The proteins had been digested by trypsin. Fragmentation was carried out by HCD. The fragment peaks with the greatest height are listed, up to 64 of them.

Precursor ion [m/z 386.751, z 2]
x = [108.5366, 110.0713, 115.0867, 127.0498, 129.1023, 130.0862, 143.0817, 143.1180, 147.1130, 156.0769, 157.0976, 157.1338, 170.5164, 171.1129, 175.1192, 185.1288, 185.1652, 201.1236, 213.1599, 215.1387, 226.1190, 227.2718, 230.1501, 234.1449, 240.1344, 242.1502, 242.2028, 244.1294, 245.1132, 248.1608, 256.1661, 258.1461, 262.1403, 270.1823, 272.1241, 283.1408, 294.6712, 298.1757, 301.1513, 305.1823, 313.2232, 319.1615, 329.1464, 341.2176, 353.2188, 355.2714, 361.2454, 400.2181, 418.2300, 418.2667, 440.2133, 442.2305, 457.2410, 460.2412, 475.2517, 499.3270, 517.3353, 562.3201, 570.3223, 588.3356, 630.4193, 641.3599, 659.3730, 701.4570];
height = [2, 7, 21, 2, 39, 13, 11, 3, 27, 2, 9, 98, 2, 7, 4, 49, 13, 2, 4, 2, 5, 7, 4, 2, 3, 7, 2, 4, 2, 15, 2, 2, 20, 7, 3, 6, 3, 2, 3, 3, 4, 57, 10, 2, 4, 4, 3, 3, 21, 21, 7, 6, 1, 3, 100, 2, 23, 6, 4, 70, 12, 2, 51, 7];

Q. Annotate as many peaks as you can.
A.
  115.0867 a2
  129.1023 y1-18
  130.0862 y1-17
  143.0817 b2
  147.1130 y1
  201.1236 y4-17^2
  230.1501 y2-18
  248.1608 y2
  256.1661 b3
  361.2454 y3
  418.2667 y4
  499.3270 y5-18
  517.3353 y5
  630.4193 y6
  701.4570 y7

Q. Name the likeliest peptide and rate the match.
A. AAIVGLTK
Confidence: 99%
Other contenders: nothing close

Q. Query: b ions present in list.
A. b2 and b3.

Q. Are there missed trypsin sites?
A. None were missed.

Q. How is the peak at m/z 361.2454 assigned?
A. m/z 361.2454: y3, the last 3 residues (LTK), charge 1+.

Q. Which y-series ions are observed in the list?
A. y1, y2, y3, y4, y5, y6 and y7.